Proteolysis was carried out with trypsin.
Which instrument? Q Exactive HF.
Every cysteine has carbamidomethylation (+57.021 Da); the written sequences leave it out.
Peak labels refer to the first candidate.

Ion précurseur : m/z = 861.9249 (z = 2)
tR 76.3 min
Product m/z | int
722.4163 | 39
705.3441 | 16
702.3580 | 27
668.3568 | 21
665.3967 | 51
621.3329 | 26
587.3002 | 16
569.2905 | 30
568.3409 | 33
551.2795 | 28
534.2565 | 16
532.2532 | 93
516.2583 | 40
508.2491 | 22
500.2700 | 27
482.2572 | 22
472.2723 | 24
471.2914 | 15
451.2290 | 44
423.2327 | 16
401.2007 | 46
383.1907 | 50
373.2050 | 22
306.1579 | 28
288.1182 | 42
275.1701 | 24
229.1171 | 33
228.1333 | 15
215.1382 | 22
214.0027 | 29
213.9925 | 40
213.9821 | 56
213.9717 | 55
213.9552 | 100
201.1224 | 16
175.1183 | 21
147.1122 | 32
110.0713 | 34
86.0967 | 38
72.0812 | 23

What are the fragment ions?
{"72.0812": "imm. V", "86.0967": "imm. L/I", "110.0713": "imm. H", "175.1183": "y1", "215.1382": "a2", "306.1579": "y2", "383.1907": "int DGIP", "423.2327": "a4", "451.2290": "b4", "508.2491": "b5", "532.2532": "y4", "587.3002": "b12-18^2+", "621.3329": "b6", "702.3580": "y6", "705.3441": "y13^2+"}

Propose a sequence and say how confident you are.
- EIAHGIEVGDGIPEMR - 99%
Another precursor seems to contribute: GETIVSVSVEGPPPVQK, 2+, precursor 861.97. Ions: y1 147.1122, y2 275.1701, b3 288.1182, b4 401.2007, y4 471.2914, b5 500.2700, y5 568.3409, y6 665.3967, y7 722.4163